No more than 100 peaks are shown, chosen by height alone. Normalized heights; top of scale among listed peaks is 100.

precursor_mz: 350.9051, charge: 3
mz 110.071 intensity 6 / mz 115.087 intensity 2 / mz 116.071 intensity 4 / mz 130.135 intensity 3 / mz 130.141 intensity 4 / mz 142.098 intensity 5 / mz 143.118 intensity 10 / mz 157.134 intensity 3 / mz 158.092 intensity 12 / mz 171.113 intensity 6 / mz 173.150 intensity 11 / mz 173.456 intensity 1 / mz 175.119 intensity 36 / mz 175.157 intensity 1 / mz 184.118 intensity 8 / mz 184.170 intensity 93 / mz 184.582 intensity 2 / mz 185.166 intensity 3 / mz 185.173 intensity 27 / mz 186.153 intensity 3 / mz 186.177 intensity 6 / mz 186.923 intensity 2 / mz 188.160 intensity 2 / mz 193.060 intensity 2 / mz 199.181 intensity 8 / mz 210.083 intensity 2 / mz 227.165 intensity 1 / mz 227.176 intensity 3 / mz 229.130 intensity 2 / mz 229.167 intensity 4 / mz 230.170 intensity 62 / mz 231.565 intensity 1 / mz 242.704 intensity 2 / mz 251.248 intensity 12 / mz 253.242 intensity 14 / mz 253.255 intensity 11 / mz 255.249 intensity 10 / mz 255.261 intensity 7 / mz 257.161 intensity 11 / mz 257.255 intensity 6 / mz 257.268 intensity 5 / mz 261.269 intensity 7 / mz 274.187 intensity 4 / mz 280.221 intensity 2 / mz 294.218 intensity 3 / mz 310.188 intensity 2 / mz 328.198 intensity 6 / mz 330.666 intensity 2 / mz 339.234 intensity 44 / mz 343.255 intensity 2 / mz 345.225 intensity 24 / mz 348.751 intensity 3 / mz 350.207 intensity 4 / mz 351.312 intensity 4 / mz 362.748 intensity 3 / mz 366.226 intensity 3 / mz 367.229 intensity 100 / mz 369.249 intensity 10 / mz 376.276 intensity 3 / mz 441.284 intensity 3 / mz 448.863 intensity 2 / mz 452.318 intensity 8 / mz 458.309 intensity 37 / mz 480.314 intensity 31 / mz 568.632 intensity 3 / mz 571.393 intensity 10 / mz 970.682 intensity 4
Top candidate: (tmt)-HLLLAVR - very high, 99%
Molecular formula: C46[13C]4H88N13[15N]O10 | Calculated monoisotopic mass: 1049.6912 Da | Share of listed intensity explained: 59% | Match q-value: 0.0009 | Residues the ladder does not order: none
Assigned peaks: H immonium = 110.071, reporter ion = 130.135, reporter ion = 130.141, internal AV-CO = 143.118, y1-NH3 = 158.092, internal AV = 171.113, y1 = 175.119, b1^2 = 184.118, internal LL-CO = 199.181, internal LL = 227.176, intact tag = 230.170, y2-NH3 = 257.161, y2 = 274.187, y3-NH3 = 328.198, a1 = 339.234, y3 = 345.225, b1 = 367.229, y4-NH3 = 441.284, a2 = 452.318, y4 = 458.309, b2 = 480.314, y5 = 571.393

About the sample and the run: The material is from Lathyrus oleraceus subsp. oleraceus. The sample: material: seed protein isolate. The peptides come from proteins digested with trypsin. Instrument of acquisition: Q Exactive.